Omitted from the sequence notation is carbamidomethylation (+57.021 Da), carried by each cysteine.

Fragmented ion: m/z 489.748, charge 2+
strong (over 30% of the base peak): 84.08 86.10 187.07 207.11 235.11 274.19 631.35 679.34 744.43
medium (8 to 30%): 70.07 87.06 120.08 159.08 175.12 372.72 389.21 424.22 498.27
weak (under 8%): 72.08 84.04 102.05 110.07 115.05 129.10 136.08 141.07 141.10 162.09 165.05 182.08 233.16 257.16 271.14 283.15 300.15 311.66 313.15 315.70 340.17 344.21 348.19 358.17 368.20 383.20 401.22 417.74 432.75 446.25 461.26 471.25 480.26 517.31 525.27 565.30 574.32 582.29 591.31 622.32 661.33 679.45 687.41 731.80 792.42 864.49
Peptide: GELPGTK[GG]Y
Estimated confidence: firm, 99%
Elemental formula: C43H67N11O15; Theoretical neutral mass: 977.4818 Da; Explained intensity: 35%; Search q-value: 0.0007; Organism: Mus musculus; Precursor neutral mass: 977.481 Da; Termini: one end was not made by the enzyme; Residues the ladder does not order: G1-E2
Ions assigned: 182.08 [y1], 424.22 [y2], 525.27 [y3], 582.29 [y4], 679.34 [y5], 340.17 [y5(2+)], 792.42 [y6], 187.07 [b2], 300.15 [b3], 661.33 [y5-H2O], 159.08 [a2], 383.20 [int(GTK[GG]-H2O)], 401.22 [int(GTK[GG])], 498.27 [int(PGTK[GG])], 70.07 [imm. P], 84.04 [imm. E-H2O], 86.10 [imm. L/I], 102.05 [imm. E], 136.08 [imm. Y]

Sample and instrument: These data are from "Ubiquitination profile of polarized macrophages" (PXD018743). Material from Mus musculus was analysed. Experimental condition: material: macrophages; treatment: lipopolysaccharide; extract: K-ε-GG ubiquitin remnant peptide enrichment. Digestion enzyme: trypsin. The mass spectrometer used was Q Exactive, with HCD as the fragmentation method.